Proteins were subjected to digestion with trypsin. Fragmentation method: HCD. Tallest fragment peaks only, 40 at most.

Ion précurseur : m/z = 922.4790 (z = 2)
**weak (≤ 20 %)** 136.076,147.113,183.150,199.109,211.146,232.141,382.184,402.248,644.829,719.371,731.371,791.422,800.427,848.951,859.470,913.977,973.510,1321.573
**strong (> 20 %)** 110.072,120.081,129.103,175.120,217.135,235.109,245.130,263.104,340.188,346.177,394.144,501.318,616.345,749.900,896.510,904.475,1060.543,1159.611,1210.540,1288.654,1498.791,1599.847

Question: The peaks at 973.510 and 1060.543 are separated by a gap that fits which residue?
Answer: Measured gap 87.033 versus residue mass 87.032: a match to serine (S).

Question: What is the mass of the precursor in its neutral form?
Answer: 1842.943 Da, the result of (m/z minus 1.00728) times 2.

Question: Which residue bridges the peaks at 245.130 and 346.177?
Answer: Difference 101.047, in line with threonine (T) (residue mass 101.048).

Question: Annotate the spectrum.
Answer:
mz,ion
175.120,y1
232.141,y2
402.248,y4
501.318,y5
616.345,y6
731.371,y7
859.470,y8
973.510,y9
1060.543,y10
1159.611,y11
1288.654,y12
644.829,y12(2+)
1498.791,y14
749.900,y14(2+)
1599.847,y15
800.427,y15(2+)
848.951,y16(2+)
245.130,b2
346.177,b3
791.422,y15-H2O(2+)
217.135,a2
913.977,precursor-NH3(2+)
183.150,internal PL-CO
199.109,internal PT
211.146,internal PL
340.188,internal PLE
120.081,imm. F

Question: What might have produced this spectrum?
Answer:
1) FPTPLEVSNKDDVAVGR 0.99

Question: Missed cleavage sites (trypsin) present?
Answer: The enzyme failed to cut after K10, giving a count of 1.